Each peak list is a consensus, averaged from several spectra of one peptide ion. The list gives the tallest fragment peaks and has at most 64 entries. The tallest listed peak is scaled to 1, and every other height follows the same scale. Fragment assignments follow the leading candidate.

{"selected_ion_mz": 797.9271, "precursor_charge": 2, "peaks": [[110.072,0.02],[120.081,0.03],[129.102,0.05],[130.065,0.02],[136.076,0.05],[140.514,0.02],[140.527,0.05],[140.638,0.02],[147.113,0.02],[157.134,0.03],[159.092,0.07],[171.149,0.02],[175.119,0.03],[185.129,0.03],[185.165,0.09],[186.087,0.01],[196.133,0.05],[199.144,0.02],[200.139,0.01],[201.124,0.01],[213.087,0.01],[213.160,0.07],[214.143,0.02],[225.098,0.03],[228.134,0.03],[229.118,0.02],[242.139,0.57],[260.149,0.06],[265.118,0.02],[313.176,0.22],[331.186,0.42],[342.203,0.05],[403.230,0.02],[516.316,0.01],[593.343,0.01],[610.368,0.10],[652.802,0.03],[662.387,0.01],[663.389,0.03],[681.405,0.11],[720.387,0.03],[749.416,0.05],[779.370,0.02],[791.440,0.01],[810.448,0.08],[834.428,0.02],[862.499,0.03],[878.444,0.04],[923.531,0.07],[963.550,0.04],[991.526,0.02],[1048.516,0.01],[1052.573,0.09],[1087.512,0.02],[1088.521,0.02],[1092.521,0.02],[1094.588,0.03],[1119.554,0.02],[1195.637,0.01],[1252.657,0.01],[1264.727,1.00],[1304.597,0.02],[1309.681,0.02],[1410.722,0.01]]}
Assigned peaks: a2 157.13, y1 175.12, b2 185.13, y6 662.39, y7 749.42, y8 862.50, y9 963.55, y10 1094.59, y11 1195.64, y12 1252.66, y13 1309.68, y14 1410.72
Peptide call: ALTGGTMTLSATLTTR (prob. 90%)
Mods: none
Formula: C66H119N19O24S
Monoisotopic mass: 1593.8396 Da
Share of listed intensity explained: 7%

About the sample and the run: Material from Escherichia coli was analysed. Dissociation method: HCD.